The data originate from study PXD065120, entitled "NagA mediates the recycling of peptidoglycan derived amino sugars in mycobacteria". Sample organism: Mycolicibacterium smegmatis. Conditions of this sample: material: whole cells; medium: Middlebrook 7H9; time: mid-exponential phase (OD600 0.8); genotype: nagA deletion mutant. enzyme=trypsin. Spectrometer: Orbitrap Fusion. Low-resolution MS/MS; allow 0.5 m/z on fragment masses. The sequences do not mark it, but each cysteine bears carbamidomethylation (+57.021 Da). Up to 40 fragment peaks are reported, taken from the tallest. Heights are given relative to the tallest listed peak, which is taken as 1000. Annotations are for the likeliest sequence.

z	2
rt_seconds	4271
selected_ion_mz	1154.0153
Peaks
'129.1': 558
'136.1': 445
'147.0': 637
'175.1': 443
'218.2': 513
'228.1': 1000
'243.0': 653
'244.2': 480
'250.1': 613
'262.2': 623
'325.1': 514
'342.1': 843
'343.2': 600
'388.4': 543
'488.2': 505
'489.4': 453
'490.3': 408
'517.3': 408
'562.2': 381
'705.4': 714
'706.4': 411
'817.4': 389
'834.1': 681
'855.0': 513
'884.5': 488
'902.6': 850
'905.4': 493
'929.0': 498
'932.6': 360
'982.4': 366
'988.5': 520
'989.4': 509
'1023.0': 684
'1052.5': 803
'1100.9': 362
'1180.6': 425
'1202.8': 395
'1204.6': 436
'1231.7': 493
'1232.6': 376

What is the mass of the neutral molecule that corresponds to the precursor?
Neutral mass = 2 × (m/z − 1.00728) = 2306.016 Da.

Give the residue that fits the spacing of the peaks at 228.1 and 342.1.
The difference is 114.0, which corresponds to asparagine (N), residue mass 114.0.

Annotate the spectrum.
y1 +K = 147.0 | y2 +A = 218.2 | y4 +GI = 388.4 | y7 +DTT = 705.4 | y10 +AM[+15.9949]E = 1052.5 | b2 +VQ = 228.1 | b3 +N = 342.1 | b5 +YG = 562.2 | y1-H2O = 129.1 | b3-NH3 = 325.1 | b4-NH3 = 488.2 | immonium Y = 136.1 | y7 isotope = 706.4

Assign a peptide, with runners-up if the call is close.
VQNYGDTAYGWAM[+15.9949]EDTTGIAK
Est. probability: 99%

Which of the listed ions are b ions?
b2, b3 and b5.

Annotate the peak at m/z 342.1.
The signal at m/z 342.1 is annotated b3: the first 3 residues (VQN), charge 1+.

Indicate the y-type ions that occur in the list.
y1, y2, y4, y7 and y10.

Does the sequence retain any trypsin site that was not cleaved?
Zero.